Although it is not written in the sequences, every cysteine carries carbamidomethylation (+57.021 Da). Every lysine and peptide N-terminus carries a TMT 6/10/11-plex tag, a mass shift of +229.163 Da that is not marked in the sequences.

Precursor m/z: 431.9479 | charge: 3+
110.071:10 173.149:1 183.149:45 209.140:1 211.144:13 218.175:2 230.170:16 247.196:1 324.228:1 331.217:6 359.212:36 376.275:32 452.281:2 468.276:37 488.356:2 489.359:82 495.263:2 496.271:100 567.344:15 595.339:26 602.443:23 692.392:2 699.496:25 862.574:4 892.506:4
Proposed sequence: EHVPILK
Certainty: 99%
Next best: none
PTMs: only the fixed ones
Elemental formula: C55[13C]8H106N12[15N]2O14
Error: -0.3 ppm
Backbone bonds with an ion: 6 of 6
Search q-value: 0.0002
Protein match: Ribonuclease HIII (rnhC, Q99UW5)
Location: 122-128
Matched peaks: 376.275 = y1, 489.359 = y2, 602.443 = y3, 699.496 = y4, 359.212 = b1, 496.271 = b2, 595.339 = b3, 692.392 = b4, 331.217 = a1, 468.276 = a2, 567.344 = a3, 183.149 = internal PI-CO, 211.144 = internal PI, 324.228 = internal PIL, 110.071 = H immonium, 230.170 = intact tag

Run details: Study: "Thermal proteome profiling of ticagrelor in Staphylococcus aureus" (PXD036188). Origin (species): Staphylococcus aureus. Conditions of this sample: tmt mix: ticagrelor doses and temperatures (2D thermal proteome profiling). Enzyme used for proteolysis: trypsin. What were the spectra measured on? Q Exactive.